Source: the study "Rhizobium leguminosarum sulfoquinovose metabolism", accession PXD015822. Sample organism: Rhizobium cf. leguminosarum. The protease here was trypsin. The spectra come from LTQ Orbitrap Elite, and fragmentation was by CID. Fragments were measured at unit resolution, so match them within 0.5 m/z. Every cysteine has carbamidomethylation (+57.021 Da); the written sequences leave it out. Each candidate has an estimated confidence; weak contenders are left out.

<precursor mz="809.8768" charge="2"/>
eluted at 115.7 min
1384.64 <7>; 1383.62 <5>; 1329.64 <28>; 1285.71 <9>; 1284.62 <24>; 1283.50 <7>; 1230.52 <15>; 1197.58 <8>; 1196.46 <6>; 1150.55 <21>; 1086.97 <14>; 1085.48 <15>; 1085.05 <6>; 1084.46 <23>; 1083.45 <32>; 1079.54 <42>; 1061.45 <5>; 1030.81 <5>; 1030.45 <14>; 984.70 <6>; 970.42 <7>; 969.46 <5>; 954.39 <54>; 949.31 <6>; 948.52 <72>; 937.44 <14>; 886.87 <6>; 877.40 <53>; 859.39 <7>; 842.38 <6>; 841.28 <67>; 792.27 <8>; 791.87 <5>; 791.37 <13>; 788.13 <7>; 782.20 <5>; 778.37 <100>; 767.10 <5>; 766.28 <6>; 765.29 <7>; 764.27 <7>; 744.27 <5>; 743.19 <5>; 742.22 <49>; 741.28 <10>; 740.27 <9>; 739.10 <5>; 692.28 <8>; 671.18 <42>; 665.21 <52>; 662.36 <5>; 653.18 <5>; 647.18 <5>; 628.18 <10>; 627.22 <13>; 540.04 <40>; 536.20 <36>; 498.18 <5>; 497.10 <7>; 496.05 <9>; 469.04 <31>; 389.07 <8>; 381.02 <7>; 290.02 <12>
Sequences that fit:
* [-17.0265]-QGDNAAMAVIEFVDR (confidence 99%)
Formula: C69H107N19O24S
Matched intensity: 73%
Cleavages seen: 9 of 14
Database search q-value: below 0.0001
Peak annotations:
- 290.02: y_2
- 381.02: b_4-NH3
- 389.07: y_3
- 469.04: b_5
- 536.20: y_4
- 540.04: b_6 or y_9++
- 647.18: y_5-H2O
- 653.18: b_7-H2O
- 665.21: y_5
- 671.18: b_7
- 742.22: b_8
- 743.19: b_8 13C
- 778.37: y_6
- 841.28: b_9
- 842.38: b_9 13C
- 859.39: y_7-H2O
- 877.40: y_7
- 937.44: b_10-NH3
- 948.52: y_8
- 954.39: b_10
- 1061.45: y_9-H2O
- 1079.54: y_9
- 1083.45: b_11
- 1084.46: b_11 13C
- 1150.55: y_10
- 1230.52: b_12
- 1329.64: b_13